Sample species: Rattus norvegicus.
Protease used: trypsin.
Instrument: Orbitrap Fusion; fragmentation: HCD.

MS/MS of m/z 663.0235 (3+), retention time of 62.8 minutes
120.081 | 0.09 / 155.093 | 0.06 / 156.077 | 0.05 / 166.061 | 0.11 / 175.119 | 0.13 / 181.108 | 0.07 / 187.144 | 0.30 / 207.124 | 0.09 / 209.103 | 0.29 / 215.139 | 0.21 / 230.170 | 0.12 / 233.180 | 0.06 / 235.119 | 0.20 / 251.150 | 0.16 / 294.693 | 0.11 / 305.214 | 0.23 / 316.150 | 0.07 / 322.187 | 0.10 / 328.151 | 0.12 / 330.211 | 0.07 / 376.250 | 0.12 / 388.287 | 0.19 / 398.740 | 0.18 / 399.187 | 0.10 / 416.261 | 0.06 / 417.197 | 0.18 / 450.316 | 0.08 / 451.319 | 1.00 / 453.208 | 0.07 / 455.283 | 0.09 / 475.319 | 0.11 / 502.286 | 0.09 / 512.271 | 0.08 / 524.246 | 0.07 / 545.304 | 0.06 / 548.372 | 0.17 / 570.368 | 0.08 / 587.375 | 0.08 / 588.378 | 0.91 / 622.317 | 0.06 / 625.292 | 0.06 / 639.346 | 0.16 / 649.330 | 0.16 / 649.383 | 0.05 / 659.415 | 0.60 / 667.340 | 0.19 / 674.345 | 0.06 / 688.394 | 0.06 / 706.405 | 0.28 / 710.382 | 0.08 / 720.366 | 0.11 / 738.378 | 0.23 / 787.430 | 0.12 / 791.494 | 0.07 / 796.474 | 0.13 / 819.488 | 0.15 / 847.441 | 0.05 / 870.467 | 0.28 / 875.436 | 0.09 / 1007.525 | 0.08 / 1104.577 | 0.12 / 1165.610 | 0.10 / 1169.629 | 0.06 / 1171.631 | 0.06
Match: (+304.21)-AVSSGLPHM(+15.99)IEELQR [probable, 90%]
Modified residues: a TMTpro tag on the N-terminus and oxidation on M9 | Calculated mass: 1986.0529 Da | Share of listed intensity explained: 20%
Ions assigned: y1 at 175.119, intact tag at 305.214, b1 at 376.250, y3 at 416.261, b2 at 475.319, y4 at 545.304, b4 at 649.383, y5 at 674.345, b5-H2O at 688.394, b5 at 706.405, y6 at 787.430, a6 at 791.494, b6 at 819.488, y7-CH4SO at 870.467, y8-CH4SO at 1007.525, y9-CH4SO at 1104.577